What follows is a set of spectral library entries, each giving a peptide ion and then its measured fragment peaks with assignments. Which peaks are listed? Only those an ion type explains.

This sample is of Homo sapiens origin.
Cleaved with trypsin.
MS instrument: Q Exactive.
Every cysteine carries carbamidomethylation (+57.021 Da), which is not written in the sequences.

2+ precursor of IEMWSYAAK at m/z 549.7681
- (856.393 100) <y7>
- (215.138 62) <a2>
- (243.133 49) <b2>
- (725.363 49) <y6>
- (539.284 32) <y5>
- (159.091 30) <immonium W>
- (985.444 25) <y8>
- (147.113 24) <y1>
- (201.123 14) <y2-NH3>
- (289.186 12) <y3>
- (218.149 10) <y2>
- (452.248 10) <y4>
Assignment confidence: 99%

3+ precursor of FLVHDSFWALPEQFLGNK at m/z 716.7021
- (932.481 100) <y8>
- (1103.529 40) <b9>
- (1032.494 16) <b8>
- (915.453 8) <y8-NH3>
- (159.091 8) <immonium W>
- (846.411 7) <b7>
- (835.430 7) <y7>
- (1216.607 7) <b10>
- (355.160 6) <int. PEQ>
- (1045.565 6) <y9>
- (706.385 6) <y6>
- (502.232 6) <int. PEQF>
- (828.400 6) <b7-H2O>
- (578.330 5) <y5>
- (318.177 5) <y3>
- (699.344 4) <b6>
- (431.261 4) <y4>
- (689.363 4) <y6-NH3>
- (227.102 4) <int. PE>
- (1075.527 3) <a9>
- (818.419 3) <a7>
- (615.316 3) <int. PEQFL>
- (612.313 2) <b5>
- (199.107 2) <int. PE-CO>
- (261.157 2) <b2>
- (518.260 2) <int. EQFL>
- (1085.516 2) <b9-H2O>
- (458.233 1) <y8-NH3^2>
- (253.093 1) <int. HD>
- (497.286 1) <b4>
Assignment confidence: 99%

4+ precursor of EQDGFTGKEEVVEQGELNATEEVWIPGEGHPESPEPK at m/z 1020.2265
- (1260.584 100) <y12>
- (783.388 12) <y7>
- (1559.747 11) <y14>
- (1373.669 10) <y13>
- (1202.532 9) <b11-H2O>
- (2502.166 8) <y23>
- (2203.031 6) <y20>
- (1220.547 6) <b11>
- (1301.600 6) <b12-H2O>
- (1319.621 5) <b12>
- (2017.954 5) <y18>
- (1103.479 5) <b10-H2O>
- (1448.649 5) <b13>
- (977.464 4) <y9>
- (2316.100 4) <y21>
- (240.097 4) <b2-H2O>
- (808.365 4) <b15-H2O^2>
- (1242.577 4) <y12-H2O>
- (244.165 4) <y2>
- (258.108 4) <b2>
- (780.364 3) <y14^2>
- (159.091 2) <immonium W>
- (660.264 2) <b6-H2O>
- (959.448 2) <y9-H2O>
- (229.118 2) <int. EV>
- (1163.541 2) <y11>
- (544.243 2) <int. EEVW>
- (557.289 2) <y5>
- (1121.469 2) <b10>
- (478.203 1) <int. PGEGH>
- (1072.491 1) <y29^3>
- (459.209 1) <int. TEEV>
- (1787.853 1) <y16>
- (315.129 1) <int. EQG>
- (1576.732 1) <b14>
- (1093.487 1) <y20-NH3^2>
- (284.126 1) <int. PGE>
- (1430.636 1) <b13-H2O>
Assignment confidence: 99%

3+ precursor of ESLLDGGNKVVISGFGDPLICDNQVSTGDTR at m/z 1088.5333
- (1252.521 100) <y11>
- (636.294 49) <y6>
- (1575.738 41) <y14>
- (788.377 34) <y14^2>
- (1365.606 33) <y12>
- (276.166 32) <y2>
- (1112.600 25) <b11>
- (977.462 22) <y9>
- (735.358 21) <y7>
- (1092.488 21) <y10>
- (1688.853 17) <b17>
- (1013.522 14) <b10>
- (863.415 11) <y8>
- (175.119 11) <y1>
- (1225.670 10) <b12>
- (549.263 9) <y5>
- (448.215 8) <y4>
- (995.514 8) <b10-H2O>
- (330.165 8) <b3>
- (312.155 7) <b3-H2O>
Assignment confidence: 99%

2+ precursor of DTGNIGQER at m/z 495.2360
- (489.240 100) <y4>
- (773.389 69) <y7>
- (602.326 34) <y5>
- (189.087 22) <a2>
- (716.366 21) <y6>
- (217.082 17) <b2>
- (756.365 12) <y7-NH3>
- (388.145 12) <b4>
- (175.119 9) <y1>
- (199.071 8) <b2-H2O>
- (256.091 7) <b3-H2O>
- (486.232 7) <parent-H2O^2>
- (304.160 6) <y2>
- (432.216 6) <y3>
- (501.229 5) <b5>
- (370.135 4) <b4-H2O>
- (486.719 4) <parent-NH3^2>
- (371.118 3) <b4-NH3>
- (172.071 2) <int. GN>
- (699.342 2) <y6-NH3>
- (273.119 2) <int. TGN>
- (228.134 2) <int. NI>
- (360.153 1) <a4>
- (200.139 1) <int. NI-CO>
Assignment confidence: 99%

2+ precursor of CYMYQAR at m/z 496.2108
- (668.316 100) <y5>
- (296.106 57) <a2>
- (175.118 53) <y1>
- (537.277 34) <y4>
- (831.381 17) <y6>
- (324.099 9) <b2>
- (520.255 7) <y4-NH3>
- (374.214 6) <y3>
- (246.154 5) <y2>
- (158.092 3) <y1-NH3>
- (157.108 2) <y1-H2O>
Assignment confidence: 99%